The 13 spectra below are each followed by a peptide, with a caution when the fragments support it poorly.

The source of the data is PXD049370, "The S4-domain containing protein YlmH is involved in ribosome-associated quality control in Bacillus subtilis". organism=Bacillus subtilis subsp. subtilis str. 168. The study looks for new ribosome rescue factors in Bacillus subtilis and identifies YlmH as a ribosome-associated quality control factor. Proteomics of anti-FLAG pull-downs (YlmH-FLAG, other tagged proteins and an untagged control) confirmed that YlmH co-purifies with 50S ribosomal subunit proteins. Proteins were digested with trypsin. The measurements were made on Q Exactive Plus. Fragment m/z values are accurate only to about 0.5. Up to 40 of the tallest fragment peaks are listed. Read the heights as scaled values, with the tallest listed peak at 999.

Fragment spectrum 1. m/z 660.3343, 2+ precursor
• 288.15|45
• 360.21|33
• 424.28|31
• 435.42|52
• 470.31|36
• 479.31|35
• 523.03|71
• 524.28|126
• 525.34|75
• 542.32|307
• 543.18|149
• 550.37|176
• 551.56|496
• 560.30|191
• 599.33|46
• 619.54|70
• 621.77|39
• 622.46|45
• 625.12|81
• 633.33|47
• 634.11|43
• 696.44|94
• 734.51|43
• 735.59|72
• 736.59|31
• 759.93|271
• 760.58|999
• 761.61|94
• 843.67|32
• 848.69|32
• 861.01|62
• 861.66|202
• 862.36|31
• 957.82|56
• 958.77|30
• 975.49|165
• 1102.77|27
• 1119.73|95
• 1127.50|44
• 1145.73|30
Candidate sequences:
* SLGSNTPIN[Deamidated]M[Oxidation]IR (98%)
Protein match: Small ribosomal subunit protein uS5 (rpsE, P21467) | Residues the ladder does not order: S1-L2, G3-S4, P7-I8
Peak annotations: 288.15 y(2), 435.42 y(3), 550.37 y(4), 760.58 y(6), 861.66 y(7), 975.49 y(8), 1119.73 y(10), 560.30 b(6), 1145.73 b(11), 551.56 y(10)-18^2, 542.32 b(6)-18, 1127.50 b(11)-18, 543.18 b(6)-18 isotope, 761.61 y(6) isotope

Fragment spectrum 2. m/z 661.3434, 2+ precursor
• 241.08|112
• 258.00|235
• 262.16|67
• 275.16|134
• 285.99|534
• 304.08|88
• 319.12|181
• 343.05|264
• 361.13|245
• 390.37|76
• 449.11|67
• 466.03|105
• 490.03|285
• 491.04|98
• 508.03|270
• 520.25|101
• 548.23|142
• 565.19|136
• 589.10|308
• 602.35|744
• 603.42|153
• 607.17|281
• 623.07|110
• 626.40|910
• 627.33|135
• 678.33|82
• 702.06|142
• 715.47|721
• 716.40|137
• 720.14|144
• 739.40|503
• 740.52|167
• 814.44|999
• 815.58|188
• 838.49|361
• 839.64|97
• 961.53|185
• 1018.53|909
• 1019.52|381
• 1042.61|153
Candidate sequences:
* [Acetyl]-NFGFVIPDDKK (80%)
Peak annotations: 275.16 y(2), 390.37 y(3), 602.35 y(5), 715.47 y(6), 814.44 y(7), 961.53 y(8), 1018.53 y(9), 304.08 b(2), 361.13 b(3), 508.03 b(4), 607.17 b(5), 285.99 b(2)-18, 343.05 b(3)-18, 490.03 b(4)-18, 603.42 y(5) isotope, 716.40 y(6) isotope, 815.58 y(7) isotope, 1019.52 y(9) isotope

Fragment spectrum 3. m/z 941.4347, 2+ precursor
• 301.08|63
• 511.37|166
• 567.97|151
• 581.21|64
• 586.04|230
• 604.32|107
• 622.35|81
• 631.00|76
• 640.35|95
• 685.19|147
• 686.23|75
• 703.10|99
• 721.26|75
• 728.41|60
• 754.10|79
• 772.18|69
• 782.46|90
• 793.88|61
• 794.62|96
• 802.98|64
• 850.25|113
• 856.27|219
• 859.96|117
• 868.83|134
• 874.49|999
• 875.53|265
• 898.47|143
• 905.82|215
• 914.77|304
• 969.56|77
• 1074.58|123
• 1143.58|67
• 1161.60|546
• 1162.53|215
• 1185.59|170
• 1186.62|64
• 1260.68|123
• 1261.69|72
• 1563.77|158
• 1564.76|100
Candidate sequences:
* [Acetyl]-EFSSEVSEAPHEHNLK (85%)
Protein match: Uncharacterized protein YabN (yabN, P37556) | Residues the ladder does not order: S3-E5, E8-A9, P10-H11, H13-K16
Peak annotations: 511.37 y(4), 640.35 y(5), 874.49 y(7), 1074.58 y(9), 1161.60 y(10), 581.21 y(10)^2, 1260.68 y(11), 631.00 y(11)^2, 1563.77 y(14), 782.46 y(14)^2, 856.27 y(15)^2, 721.26 b(6), 1143.58 y(10)-18, 301.08 b(2)-18, 604.32 b(5)-18, 802.98 b(14)-18^2, 622.35 b(5) or y(5)-18, 875.53 y(7) isotope, 1162.53 y(10) isotope, 1261.69 y(11) isotope, 1564.76 y(14) isotope

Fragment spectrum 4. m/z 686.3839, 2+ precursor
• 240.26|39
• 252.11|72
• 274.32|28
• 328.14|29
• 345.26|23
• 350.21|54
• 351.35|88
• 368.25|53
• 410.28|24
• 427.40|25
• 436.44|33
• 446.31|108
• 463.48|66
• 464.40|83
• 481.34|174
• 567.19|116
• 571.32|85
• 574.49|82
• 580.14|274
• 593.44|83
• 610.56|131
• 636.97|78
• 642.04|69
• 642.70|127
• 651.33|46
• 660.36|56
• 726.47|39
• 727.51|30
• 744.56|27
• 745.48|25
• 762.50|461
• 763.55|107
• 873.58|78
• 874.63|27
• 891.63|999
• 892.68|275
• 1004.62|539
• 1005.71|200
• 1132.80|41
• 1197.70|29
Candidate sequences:
* [Delta:H(2)C(2)]-VNKLESTQTAVR (70%)
Peak annotations: 274.32 y(2), 345.26 y(3), 446.31 y(4), 574.49 y(5), 762.50 y(7), 891.63 y(8), 1004.62 y(9), 1132.80 y(10), 567.19 y(10)^2, 240.26 b(2), 368.25 b(3), 481.34 b(4), 610.56 b(5), 1197.70 b(11), 328.14 y(3)-17, 744.56 y(7)-18, 873.58 y(8)-18, 350.21 b(3)-18, 351.35 b(3)-17, 463.48 b(4)-18, 464.40 b(4)-17, 593.44 b(5)-17, 763.55 y(7) isotope, 892.68 y(8) isotope, 1005.71 y(9) isotope

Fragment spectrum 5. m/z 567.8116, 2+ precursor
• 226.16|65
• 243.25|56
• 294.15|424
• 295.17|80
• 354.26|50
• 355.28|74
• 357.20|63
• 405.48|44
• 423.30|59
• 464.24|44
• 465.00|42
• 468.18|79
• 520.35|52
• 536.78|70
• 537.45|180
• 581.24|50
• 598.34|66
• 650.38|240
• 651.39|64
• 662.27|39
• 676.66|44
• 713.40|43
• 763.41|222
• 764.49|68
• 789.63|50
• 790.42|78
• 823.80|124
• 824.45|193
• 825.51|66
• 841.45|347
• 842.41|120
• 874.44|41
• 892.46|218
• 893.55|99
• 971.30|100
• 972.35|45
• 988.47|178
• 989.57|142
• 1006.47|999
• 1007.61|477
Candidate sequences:
* KNQ[Deamidated]LINEFK (98%)
Protein match: Small ribosomal subunit protein uS15 (rpsO, P21473) | Residues the ladder does not order: none
Peak annotations: 294.15 y(2), 423.30 y(3), 650.38 y(5), 763.41 y(6), 892.46 y(7), 1006.47 y(8), 598.34 b(5), 841.45 b(7), 988.47 b(8), 874.44 y(7)-18, 226.16 b(2)-17, 354.26 b(3)-18, 355.28 b(3)-17, 468.18 b(4)-17, 581.24 b(5)-17, 824.45 b(7)-17, 651.39 y(5) isotope, 764.49 y(6) isotope, 825.51 b(7)-17 isotope, 842.41 b(7) isotope, 893.55 y(7) isotope, 989.57 b(8) isotope, 1007.61 y(8) isotope

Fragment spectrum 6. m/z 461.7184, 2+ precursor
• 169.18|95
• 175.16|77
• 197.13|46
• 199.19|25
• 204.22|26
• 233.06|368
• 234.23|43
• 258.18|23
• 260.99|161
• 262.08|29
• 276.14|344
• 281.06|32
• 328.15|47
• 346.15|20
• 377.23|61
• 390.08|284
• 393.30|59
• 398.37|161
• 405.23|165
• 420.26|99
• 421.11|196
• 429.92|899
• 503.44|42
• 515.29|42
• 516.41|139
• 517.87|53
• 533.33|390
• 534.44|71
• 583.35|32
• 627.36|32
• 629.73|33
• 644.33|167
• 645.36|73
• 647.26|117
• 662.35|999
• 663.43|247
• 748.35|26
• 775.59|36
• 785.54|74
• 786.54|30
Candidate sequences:
* M[Oxidation]IQ[Deamidated]QETR (99%)
Protein match: Large ribosomal subunit protein uL14 (rplN, P12875) | Residues the ladder does not order: M1-I2
Peak annotations: 175.16 y(1), 276.14 y(2), 405.23 y(3), 533.33 y(4), 662.35 y(5), 260.99 b(2), 390.08 b(3), 647.26 b(5), 748.35 b(6), 515.29 y(4)-18, 644.33 y(5)-18, 233.06 a(2), 534.44 y(4) isotope, 663.43 y(5) isotope

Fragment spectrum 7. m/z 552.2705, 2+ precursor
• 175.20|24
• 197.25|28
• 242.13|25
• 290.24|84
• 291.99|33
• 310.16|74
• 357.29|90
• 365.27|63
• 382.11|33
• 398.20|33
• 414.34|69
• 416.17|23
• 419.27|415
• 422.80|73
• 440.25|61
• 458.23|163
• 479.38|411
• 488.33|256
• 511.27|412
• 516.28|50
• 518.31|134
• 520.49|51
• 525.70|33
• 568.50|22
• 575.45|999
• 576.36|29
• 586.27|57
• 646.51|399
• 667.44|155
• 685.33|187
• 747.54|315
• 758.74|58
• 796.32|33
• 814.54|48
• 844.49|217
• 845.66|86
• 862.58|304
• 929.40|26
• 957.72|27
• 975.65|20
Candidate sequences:
* GALDTAGVEN[Deamidated]R (99%)
Protein match: Small ribosomal subunit protein uS12 (rpsL, P21472) | Residues the ladder does not order: G1-A2
Peak annotations: 175.20 y(1), 290.24 y(2), 419.27 y(3), 518.31 y(4), 575.45 y(5), 646.51 y(6), 747.54 y(7), 862.58 y(8), 975.65 y(9), 488.33 y(9)^2, 242.13 b(3), 357.29 b(4), 458.23 b(5), 586.27 b(7), 685.33 b(8), 814.54 b(9), 929.40 b(10), 844.49 y(8)-18, 479.38 y(9)-18^2, 440.25 b(5)-18, 511.27 b(6)-18, 568.50 b(7)-18, 667.44 b(8)-18, 576.36 y(5) isotope, 845.66 y(8)-18 isotope

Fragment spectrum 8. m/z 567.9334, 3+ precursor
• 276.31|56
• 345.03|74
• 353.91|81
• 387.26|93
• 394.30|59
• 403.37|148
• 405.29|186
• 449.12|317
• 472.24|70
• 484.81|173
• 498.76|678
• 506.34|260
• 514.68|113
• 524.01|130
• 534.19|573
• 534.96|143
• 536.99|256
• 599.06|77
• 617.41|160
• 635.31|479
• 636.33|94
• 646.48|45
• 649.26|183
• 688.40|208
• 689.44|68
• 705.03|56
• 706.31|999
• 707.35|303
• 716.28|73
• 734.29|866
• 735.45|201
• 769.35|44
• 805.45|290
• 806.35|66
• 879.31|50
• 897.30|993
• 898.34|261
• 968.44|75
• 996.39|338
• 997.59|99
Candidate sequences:
* [Formyl]-GKEEVYYVAETEEK (85%)
Protein match: Replication initiation factor RepA (repA, Q84BM6) | Residues the ladder does not order: G1-E4, V5-Y6, E13-K14
Peak annotations: 276.31 y(2), 405.29 y(3), 506.34 y(4), 635.31 y(5), 706.31 y(6), 353.91 y(6)^2, 805.45 y(7), 403.37 y(7)^2, 968.44 y(8), 484.81 y(8)^2, 472.24 b(4), 734.29 b(6), 897.30 b(7), 449.12 b(7)^2, 996.39 b(8), 498.76 b(8)^2, 534.19 b(9)^2, 599.06 b(10)^2, 649.26 b(11)^2, 387.26 y(3)-18, 617.41 y(5)-18, 688.40 y(6)-18, 394.30 y(7)-18^2, 716.28 b(6)-18, 879.31 b(7)-18, 705.03 b(12)-18^2, 769.35 b(13)-18^2, 636.33 y(5) isotope, 689.44 y(6)-18 isotope, 707.35 y(6) isotope, 735.45 b(6) isotope, 806.35 y(7) isotope, 898.34 b(7) isotope

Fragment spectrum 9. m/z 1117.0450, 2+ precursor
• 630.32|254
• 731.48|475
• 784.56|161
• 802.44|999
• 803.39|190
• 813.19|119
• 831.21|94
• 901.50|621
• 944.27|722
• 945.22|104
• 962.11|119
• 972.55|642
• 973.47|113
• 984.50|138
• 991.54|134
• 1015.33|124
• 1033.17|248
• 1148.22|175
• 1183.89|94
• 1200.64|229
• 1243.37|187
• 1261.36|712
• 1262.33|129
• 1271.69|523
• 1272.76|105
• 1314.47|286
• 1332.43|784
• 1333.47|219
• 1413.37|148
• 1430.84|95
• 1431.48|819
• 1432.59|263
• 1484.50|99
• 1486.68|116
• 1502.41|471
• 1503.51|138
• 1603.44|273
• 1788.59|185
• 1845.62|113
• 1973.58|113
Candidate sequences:
* [Acetyl]-SGETEDSTIADIAVATNAGQIK (85%)
Protein match: Enolase (eno, P37869) | Residues the ladder does not order: S1-I9, N17-A18, I21-K22
Peak annotations: 630.32 y(6), 731.48 y(7), 802.44 y(8), 901.50 y(9), 972.55 y(10), 1200.64 y(12), 1271.69 y(13), 962.11 b(9), 1033.17 b(10), 1148.22 b(11), 1261.36 b(12), 1332.43 b(13), 1431.48 b(14), 1502.41 b(15), 1603.44 b(16), 1788.59 b(18), 1845.62 b(19), 1973.58 b(20), 831.21 b(8)-18, 944.27 b(9)-18, 1015.33 b(10)-18, 1243.37 b(12)-18, 1314.47 b(13)-18, 1413.37 b(14)-18, 1484.50 b(15)-18, 803.39 y(8) isotope, 945.22 b(9)-18 isotope, 973.47 y(10) isotope, 1262.33 b(12) isotope, 1272.76 y(13) isotope, 1333.47 b(13) isotope, 1432.59 b(14) isotope, 1503.51 b(15) isotope

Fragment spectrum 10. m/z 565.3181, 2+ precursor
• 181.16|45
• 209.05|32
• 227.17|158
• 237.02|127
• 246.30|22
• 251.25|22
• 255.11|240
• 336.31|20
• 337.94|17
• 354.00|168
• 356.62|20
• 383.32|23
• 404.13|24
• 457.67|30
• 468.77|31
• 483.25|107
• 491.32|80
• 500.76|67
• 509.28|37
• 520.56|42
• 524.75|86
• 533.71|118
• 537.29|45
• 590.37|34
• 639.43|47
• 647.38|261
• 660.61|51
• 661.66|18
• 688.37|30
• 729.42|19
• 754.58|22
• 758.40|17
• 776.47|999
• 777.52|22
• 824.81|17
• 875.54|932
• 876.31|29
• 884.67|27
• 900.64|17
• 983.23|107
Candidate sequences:
* [Acetyl]-VLVEGVNMVK (80%)
Peak annotations: 246.30 y(2), 491.32 y(4), 590.37 y(5), 647.38 y(6), 776.47 y(7), 875.54 y(8), 255.11 b(2), 483.25 b(4), 639.43 b(6), 758.40 y(7)-18, 336.31 b(3)-18, 227.17 a(2), 777.52 y(7) isotope

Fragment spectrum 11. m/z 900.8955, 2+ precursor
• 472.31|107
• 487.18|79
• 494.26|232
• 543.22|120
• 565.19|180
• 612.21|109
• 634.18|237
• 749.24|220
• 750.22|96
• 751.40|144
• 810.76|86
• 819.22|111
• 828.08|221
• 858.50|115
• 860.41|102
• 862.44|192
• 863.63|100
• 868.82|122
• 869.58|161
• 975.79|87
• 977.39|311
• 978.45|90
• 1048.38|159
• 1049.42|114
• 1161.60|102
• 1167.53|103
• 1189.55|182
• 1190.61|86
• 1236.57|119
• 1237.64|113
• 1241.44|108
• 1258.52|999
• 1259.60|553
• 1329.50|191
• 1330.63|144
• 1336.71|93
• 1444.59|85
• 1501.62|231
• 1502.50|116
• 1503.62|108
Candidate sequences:
* LWGDAPLADLDFGM[Oxidation]NQ with a sodium ion in place of a proton (+21.982 Da) (unlocalised) (90%)
Protein match: Ribosomal silencing factor RsfS (rsfS, P54457)
Peak annotations: 612.21 y(5), 749.24 y(6), 862.44 y(7), 977.39 y(8), 1048.38 y(9), 1258.52 y(11), 1329.50 y(12), 1444.59 y(13), 1501.62 y(14), 472.31 b(4), 543.22 b(5), 1189.55 b(11), 1336.71 b(12), 750.22 y(6) isotope, 863.63 y(7) isotope, 978.45 y(8) isotope, 1049.42 y(9) isotope, 1190.61 b(11) isotope, 1259.60 y(11) isotope, 1330.63 y(12) isotope, 1502.50 y(14) isotope

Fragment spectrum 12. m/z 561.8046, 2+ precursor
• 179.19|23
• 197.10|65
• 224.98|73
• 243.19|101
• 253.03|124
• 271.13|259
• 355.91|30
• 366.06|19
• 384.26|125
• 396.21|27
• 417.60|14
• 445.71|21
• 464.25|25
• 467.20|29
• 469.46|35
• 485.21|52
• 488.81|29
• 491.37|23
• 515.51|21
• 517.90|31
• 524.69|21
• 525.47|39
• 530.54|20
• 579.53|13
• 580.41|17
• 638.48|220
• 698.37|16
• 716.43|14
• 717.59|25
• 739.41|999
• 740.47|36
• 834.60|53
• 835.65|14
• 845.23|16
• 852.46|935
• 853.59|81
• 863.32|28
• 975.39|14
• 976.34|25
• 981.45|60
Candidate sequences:
* [Acetyl]-VEITSSGFIK (65%)
Peak annotations: 464.25 y(4), 638.48 y(6), 739.41 y(7), 852.46 y(8), 981.45 y(9), 491.37 y(9)^2, 271.13 b(2), 384.26 b(3), 485.21 b(4), 863.32 b(8), 976.34 b(9), 253.03 b(2)-18, 467.20 b(4)-18, 698.37 b(7)-18, 243.19 a(2) or y(2)-17, 740.47 y(7) isotope, 853.59 y(8) isotope

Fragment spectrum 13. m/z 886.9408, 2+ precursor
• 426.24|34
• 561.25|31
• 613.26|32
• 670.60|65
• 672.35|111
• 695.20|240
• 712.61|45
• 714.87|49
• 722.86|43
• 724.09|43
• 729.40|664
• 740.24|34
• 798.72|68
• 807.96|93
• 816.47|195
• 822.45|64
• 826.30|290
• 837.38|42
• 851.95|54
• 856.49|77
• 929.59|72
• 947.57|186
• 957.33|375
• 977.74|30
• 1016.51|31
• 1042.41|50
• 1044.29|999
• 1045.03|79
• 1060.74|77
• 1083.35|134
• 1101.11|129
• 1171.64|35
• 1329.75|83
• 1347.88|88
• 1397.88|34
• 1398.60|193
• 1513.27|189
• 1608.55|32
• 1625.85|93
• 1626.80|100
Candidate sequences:
* [Formyl]-GIQVGTEIMSGPEADIK (90%)
Protein match: Large ribosomal subunit protein uL2 (rplB, P42919) | Residues the ladder does not order: G1-Q3, G5-E7, P12-A14, D15-K17
Peak annotations: 672.35 y(6), 729.40 y(7), 816.47 y(8), 947.57 y(9), 1060.74 y(10), 1347.88 y(13), 724.09 y(14)^2, 426.24 b(4), 826.30 b(8), 957.33 b(9), 1044.29 b(10), 1398.60 b(14), 1042.41 y(10)-18, 1171.64 y(11)-18, 1329.75 y(13)-18, 714.87 y(14)-18^2, 695.20 b(7)-18, 1083.35 b(11)-18, 1608.55 b(16)-18, 1016.51 a(10)